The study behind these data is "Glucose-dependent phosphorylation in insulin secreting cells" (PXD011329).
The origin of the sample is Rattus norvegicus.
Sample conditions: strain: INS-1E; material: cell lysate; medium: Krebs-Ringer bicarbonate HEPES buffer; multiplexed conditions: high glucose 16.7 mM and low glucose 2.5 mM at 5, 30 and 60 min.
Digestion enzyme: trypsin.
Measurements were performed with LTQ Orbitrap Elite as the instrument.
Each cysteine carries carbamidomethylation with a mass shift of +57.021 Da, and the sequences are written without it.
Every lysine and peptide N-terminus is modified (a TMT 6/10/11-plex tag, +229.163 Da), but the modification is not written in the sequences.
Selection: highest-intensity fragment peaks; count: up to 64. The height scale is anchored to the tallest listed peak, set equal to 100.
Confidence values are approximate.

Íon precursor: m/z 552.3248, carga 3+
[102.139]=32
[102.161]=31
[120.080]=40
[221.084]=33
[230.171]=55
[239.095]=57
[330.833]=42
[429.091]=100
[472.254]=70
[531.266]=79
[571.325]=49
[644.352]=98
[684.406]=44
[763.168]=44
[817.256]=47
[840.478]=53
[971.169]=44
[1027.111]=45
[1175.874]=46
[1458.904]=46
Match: EGDLITLLVPEAR
Chance of being right: 0.90
Mods: only the fixed ones
Elemental formula: C71[13C]4H128N17[15N]O23
Bonds covered: 5 of 12
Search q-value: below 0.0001
Protein: BAR/IMD domain-containing adapter protein 2 (Baiap2, Q6GMN2)
Residues: 399-411
Taxon: Rattus norvegicus
Observed mass: 1653.953 Da
Peak labels: 644.35 is b4; 531.27 is b3; 472.25 is y4; 230.17 is whole tag; 840.48 is b6-H2O; 571.33 is y5; 684.41 is y6